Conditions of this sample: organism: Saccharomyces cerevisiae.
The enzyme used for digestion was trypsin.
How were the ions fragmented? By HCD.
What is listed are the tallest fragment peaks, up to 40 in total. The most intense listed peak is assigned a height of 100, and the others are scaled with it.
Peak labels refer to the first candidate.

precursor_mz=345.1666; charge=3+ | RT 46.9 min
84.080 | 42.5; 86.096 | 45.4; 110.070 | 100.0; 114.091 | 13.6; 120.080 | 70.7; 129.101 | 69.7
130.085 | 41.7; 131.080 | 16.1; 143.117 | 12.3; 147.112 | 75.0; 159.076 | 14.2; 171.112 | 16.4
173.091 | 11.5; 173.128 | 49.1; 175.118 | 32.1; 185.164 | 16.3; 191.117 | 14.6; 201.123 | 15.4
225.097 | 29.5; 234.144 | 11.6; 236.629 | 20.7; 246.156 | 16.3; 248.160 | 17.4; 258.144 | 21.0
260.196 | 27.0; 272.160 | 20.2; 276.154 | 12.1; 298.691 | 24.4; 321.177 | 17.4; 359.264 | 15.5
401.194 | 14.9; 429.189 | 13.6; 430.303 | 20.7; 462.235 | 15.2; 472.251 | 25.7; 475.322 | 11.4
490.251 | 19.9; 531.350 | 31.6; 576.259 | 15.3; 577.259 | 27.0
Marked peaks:
imm. K-NH3	84.08
imm. H	110.07
imm. F	120.08
y1-H2O+	129.10
y1-NH3+	130.09
y1+	147.11
b2+	225.10
y2+	234.14
y3+	321.18
a4+	401.19
b4+	429.19
b5+	576.26
Plausible peptides: {"HSGFFHSSK": 0.99}
Modified residues: none | Precursor mass error: +0.2 ppm | Explained intensity: 46% | Backbone bonds with an ion: 6 of 8 | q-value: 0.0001 | Neutral mass: 1032.478 Da | Order not fixed by the main ion series: H1-S2, G3-F4